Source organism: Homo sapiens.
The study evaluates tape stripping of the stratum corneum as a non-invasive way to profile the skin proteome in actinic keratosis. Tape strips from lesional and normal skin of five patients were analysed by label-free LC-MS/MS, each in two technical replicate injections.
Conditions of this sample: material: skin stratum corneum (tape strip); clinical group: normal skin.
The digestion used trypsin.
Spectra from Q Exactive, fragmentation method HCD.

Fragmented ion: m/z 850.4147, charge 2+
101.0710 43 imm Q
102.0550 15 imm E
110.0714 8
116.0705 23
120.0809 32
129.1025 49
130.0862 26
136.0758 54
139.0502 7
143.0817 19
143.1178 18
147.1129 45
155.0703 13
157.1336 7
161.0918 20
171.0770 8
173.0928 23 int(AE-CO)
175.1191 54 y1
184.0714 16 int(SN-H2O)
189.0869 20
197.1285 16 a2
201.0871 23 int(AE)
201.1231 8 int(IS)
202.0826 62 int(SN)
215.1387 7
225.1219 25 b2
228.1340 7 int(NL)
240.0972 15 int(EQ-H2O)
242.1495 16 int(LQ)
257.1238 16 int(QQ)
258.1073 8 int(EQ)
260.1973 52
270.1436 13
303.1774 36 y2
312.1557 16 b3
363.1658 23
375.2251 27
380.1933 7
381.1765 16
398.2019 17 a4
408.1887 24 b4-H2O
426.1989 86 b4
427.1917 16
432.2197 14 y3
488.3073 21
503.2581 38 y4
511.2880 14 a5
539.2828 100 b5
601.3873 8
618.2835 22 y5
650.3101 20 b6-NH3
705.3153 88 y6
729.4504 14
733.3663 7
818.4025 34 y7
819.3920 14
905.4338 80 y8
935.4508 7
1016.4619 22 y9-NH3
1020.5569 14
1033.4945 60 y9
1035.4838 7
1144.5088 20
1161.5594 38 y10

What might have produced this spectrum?
[Gln->pyro-Glu]-QISNLQQSISDAEQR
P(correct): 99%

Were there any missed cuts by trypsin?
No.

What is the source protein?
Keratin, type II cytoskeletal 1 (KRT1, P04264), residues 418 to 432.

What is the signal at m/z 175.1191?
m/z 175.1191 is assigned as y1, that is, the last residue (R), charge 1+.

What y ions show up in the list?
y1, y2, y3, y4, y5, y6, y7, y8, y9 and y10.